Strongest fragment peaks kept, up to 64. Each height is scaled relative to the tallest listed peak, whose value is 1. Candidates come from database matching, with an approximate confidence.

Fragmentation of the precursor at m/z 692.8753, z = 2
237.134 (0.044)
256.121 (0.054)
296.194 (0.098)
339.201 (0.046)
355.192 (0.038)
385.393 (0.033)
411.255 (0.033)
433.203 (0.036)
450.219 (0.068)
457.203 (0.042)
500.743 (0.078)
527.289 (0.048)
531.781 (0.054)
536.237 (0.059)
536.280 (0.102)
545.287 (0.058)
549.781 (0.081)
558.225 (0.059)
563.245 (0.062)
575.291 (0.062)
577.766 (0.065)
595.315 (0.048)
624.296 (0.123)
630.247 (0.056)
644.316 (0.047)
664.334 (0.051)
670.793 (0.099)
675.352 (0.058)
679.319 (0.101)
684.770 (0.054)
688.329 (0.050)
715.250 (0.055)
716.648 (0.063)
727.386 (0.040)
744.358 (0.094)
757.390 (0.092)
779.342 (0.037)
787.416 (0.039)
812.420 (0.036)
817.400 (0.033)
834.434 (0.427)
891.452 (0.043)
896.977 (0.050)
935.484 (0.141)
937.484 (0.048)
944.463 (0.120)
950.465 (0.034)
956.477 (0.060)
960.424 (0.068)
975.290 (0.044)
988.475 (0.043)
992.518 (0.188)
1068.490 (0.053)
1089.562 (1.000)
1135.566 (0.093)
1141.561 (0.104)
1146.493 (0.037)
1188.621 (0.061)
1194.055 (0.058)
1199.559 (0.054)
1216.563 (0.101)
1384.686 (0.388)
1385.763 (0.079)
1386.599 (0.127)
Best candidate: PVVPGTPIQYGEK
ID confidence: 99%
Monoisotopic mass: 1383.7398 Da
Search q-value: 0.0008
Protein: Actin-like 11 (Actl11, Q9D5V1)
Position in protein: 542-554
Protein's organism: Mus musculus
Residues the ladder does not order: P1-V2, P7-I8, Q9-K13
Peaks accounted for: y10+ 1089.562; y7+ 834.434; y9+ 992.518; y8+ 935.484; y5+ 624.296; y10-H2O++ 536.280; b3+ 296.194; y11+ 1188.621; y10++ 545.287; PIQYGE internal 688.329; PIQ internal 339.201; y7-NH3+ 817.400

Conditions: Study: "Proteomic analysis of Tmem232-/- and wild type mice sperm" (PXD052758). This one is from Mus musculus. Conditions of this sample: material: sperm from caudal epididymis; time: 8 weeks old; multiplexed genotypes: Tmem232 knockout and wild type. Cleaved with trypsin. Acquisition instrument: timsTOF Pro. Fragments with a clear isotope pattern were recalculated as singly charged ions.